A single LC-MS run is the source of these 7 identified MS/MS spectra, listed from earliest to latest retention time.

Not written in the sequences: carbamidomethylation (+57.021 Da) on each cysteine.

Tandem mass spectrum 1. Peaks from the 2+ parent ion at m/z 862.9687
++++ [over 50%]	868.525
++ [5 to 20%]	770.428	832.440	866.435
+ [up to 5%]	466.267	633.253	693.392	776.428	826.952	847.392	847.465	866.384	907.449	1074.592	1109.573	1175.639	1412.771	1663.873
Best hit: ANPGPITGGLAPIYGAAGK
Confidence: 90%
Other possibilities: none in contention
Fragment ions: 770.43 y17++ | 1175.64 y13+ | 693.39 y15++ | 776.43 y8+ | 1074.59 y12+ | 847.47 y9+

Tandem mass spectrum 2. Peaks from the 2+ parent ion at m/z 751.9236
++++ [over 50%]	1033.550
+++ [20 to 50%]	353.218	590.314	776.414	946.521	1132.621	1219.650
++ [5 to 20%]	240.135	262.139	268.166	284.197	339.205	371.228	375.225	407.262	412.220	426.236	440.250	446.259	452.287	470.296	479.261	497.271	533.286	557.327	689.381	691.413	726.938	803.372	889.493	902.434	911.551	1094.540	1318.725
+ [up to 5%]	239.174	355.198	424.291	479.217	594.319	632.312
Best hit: AIVSVSGLSVGSALDK
Confidence: 99%
Other possibilities: none in contention
Fragment ions: 1033.55 y11+ | 1219.65 y13+ | 776.41 y8+ | 946.52 y10+ | 590.31 y6+ | 353.22 b4-H2O+ | 1132.62 y12+ | 889.49 y9+ | 452.29 b5-H2O+ | 689.38 y7+ | 284.20 b3+ | 1318.73 y14+ | 446.26 y4+ | 375.23 y3+ | 371.23 b4+ | 533.29 y5+ | 470.30 b5+ | 557.33 b6+ | 262.14 y2+

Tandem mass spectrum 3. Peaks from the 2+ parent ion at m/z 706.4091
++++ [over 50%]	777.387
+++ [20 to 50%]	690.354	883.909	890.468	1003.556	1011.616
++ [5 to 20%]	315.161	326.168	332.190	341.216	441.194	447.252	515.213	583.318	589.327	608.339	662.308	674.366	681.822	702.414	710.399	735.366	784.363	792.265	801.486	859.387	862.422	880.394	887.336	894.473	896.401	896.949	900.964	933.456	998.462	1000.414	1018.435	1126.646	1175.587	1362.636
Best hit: VSVDPLVLGQAVSK
Confidence: 90%
Other possibilities: none in contention
Fragment ions: 1011.62 y10+ | 801.49 y8+ | 589.33 y6+ | 702.41 y7+ | 710.40 b7+ | 1126.65 y11+

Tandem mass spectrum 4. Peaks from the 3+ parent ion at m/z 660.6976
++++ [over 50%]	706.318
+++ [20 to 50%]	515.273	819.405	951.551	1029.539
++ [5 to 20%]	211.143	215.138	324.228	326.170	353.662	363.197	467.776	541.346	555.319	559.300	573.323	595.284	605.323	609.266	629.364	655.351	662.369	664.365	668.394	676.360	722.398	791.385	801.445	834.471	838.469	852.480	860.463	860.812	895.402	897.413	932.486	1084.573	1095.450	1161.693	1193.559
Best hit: TKPLDIPSVPILPMDTSR
Confidence: 99%
Other possibilities: none in contention
Fragment ions: 706.32 y6+ | 1029.54 y9+ | 951.55 b9+ | 819.41 y7+ | 515.27 y9++ | 668.39 b6+ | 609.27 y5+ | 932.49 y8+ | 353.66 y6++ | 324.23 int(PIL) | 326.17 int(PLD) | 1161.69 b11+ | 852.48 b8+ | 834.47 b8-H2O+ | 211.14 int(PL) | 555.32 b5+ | 363.20 y3+

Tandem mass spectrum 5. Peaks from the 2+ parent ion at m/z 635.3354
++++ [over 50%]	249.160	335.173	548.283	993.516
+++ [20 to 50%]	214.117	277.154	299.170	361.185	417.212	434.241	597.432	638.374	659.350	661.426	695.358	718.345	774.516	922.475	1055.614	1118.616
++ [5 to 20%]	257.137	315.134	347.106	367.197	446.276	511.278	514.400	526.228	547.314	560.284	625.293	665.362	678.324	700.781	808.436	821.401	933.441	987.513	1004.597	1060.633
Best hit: YLANLFNVMGK
Confidence: 99%
Other possibilities: none in contention
Fragment ions: 249.16 a2+ | 335.17 y3+ | 993.52 y9+ | 548.28 y5+ | 695.36 y6+ | 277.15 b2+ | 361.19 int(FNV) | 299.17 int(LAN) | 214.12 int(NV) | 922.48 y8+ | 434.24 y4+ | 417.21 y4-NH3+ | 808.44 y7+ | 678.32 y6-NH3+

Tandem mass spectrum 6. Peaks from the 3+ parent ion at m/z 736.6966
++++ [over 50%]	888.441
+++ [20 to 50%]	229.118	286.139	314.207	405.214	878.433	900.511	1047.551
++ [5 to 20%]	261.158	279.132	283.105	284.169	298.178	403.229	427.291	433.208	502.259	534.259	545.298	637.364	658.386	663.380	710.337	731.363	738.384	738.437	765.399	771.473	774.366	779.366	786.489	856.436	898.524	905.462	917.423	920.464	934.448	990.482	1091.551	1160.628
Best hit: DLGFPLSGFTCDQM(+15.99)LLLHK
Confidence: 90%
Other possibilities: none in contention
Fragment ions: 888.44 y15++ | 286.14 b3+ | 229.12 b2+ | 405.21 a4+ | 990.48 y17++ | 433.21 b4+ | 774.37 y13-H2O++ | 284.17 y2+ | 898.52 y7+ | 934.45 b9+
Looks chimeric with: TVLIM(+15.99)ELINNVAK, charge 2, m/z 737.42; its peaks: 314.21 b3+ | 427.29 b4+ | 545.30 y5+ | 658.39 y6+ | 771.47 y7+ | 900.51 y8+ | 1047.55 y9+ | 1160.63 y10+

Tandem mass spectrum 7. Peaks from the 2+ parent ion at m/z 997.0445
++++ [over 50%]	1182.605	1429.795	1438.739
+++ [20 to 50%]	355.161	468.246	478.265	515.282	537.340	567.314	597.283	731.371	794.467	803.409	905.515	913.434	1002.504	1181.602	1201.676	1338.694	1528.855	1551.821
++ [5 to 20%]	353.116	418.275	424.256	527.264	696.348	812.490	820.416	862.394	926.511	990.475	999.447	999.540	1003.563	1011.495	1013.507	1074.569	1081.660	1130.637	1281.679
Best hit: VLQTITGVGLVSEVFSESK
Confidence: 90%
Other possibilities: none in contention
Fragment ions: 1438.74 y14+ | 597.28 y5+ | 537.34 b5-H2O+ | 1551.82 y15+ | 794.47 b8-H2O+ | 1181.60 y11+ | 424.26 b4-H2O+ | 1011.50 y9+ | 696.35 y6+ | 812.49 b8+ | 1081.66 b11+

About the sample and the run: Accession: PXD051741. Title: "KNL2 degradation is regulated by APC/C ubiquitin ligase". Taxon: Arabidopsis thaliana. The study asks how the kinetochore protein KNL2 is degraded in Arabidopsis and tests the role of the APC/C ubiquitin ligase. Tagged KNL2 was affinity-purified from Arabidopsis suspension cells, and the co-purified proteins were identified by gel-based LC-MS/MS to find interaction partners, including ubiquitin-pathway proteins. Sample details: extract: IgG bead affinity purification, in-gel tryptic digest. The sample was digested using trypsin. MS instrument: maXis.